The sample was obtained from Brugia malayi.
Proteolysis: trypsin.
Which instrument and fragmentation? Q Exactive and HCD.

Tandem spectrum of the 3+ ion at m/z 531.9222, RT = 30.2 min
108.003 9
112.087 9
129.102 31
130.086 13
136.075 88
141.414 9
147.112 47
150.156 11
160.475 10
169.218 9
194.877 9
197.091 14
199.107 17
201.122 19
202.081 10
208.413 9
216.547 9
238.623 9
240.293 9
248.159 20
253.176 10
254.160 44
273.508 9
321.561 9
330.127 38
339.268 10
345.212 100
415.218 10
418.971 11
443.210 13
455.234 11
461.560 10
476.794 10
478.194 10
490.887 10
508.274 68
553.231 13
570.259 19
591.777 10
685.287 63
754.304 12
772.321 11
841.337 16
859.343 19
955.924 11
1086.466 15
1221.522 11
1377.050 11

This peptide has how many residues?
The peptide has 14 residues.

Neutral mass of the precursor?
1592.745 Da, calculated as (m/z − 1.00728) × 3.

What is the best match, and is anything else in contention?
RPNSDDSSNLYPTK
Estimated confidence: very high, 99%

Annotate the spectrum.
  147.112 y1
  248.159 y2
  345.212 y3
  508.274 y4
  254.160 b2
  455.234 b4
  570.259 b5
  685.287 b6
  772.321 b7
  859.343 b8
  1086.466 b10
  129.102 y1-H2O
  130.086 y1-NH3
  553.231 b5-NH3
  754.304 b7-H2O
  841.337 b8-H2O
  478.194 b9-H2O++
  199.107 internal PT
  202.081 internal NS
  112.087 imm. R-NH3
  136.075 imm. Y

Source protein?
K Homology domain-containing protein (Bm11304, A0A4E9F0T3), residues 92 to 105 (other genes whose proteins hold it: 1).

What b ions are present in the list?
b2, b4, b5, b6, b7, b8 and b10.